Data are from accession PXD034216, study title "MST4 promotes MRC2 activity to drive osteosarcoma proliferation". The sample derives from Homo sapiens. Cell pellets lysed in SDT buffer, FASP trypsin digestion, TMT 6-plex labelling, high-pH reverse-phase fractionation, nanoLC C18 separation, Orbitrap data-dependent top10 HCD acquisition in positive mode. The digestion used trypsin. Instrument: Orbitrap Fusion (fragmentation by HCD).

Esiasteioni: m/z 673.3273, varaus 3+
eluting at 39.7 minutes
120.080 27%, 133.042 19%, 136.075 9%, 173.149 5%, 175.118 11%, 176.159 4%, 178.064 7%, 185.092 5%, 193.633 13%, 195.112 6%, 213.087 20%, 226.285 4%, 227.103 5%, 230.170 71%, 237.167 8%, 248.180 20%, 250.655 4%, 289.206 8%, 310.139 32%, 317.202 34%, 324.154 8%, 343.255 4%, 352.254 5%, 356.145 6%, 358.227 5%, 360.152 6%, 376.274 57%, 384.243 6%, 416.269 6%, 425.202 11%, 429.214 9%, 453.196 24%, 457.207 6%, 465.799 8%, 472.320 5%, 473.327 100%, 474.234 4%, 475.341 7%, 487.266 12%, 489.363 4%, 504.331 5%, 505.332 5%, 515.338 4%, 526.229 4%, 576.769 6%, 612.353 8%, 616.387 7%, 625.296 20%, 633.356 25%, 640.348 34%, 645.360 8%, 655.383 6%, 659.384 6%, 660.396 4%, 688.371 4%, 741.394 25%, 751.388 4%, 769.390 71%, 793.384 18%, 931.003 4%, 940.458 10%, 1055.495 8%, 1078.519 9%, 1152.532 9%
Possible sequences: {"(+229.16)-SPPEEPPDFC(+57.02)C(+57.02)PK(+229.16)": 0.99}
PTMs: a TMT 6/10/11-plex tag on the N-terminus, carbamidomethylation on C10, carbamidomethylation on C11 and a TMT 6/10/11-plex tag on K13
Chemical formula: C83[13C]8H138N18[15N]2O27S2
Monoisotopic mass: 2016.9691 Da
Precursor mass error: -4.5 ppm
Bond coverage: 9 of 12
Protein match: NF-kappa-B essential modulator (IKBKG, Q9Y6K9)
Residues: 387-399
Protein's organism: Homo sapiens
Neutral mass: 2016.960 Da
Residues the ladder does not order: P2-E4, P7-D8
Annotation:
y1: 376.274
y2: 473.327
y2++: 237.167
y3: 633.356
y4: 793.384
y5: 940.458
y7: 1152.532
y7++: 576.769
y8++: 625.296
b1: 317.202
b4: 640.348
b5: 769.390
b8: 1078.519
a1: 289.206
a4: 612.353
a5: 741.394
PD-CO internal: 185.092
PP internal: 195.112
PD internal: 213.087
PE internal: 227.103
PPD internal: 310.139
PPE internal: 324.154
PEE internal: 356.145
PDF internal: 360.152
PPEE internal: 453.196
PPDF internal: 457.207
Imm-F: 120.080
Imm-C(cam): 133.042
whole tag: 230.170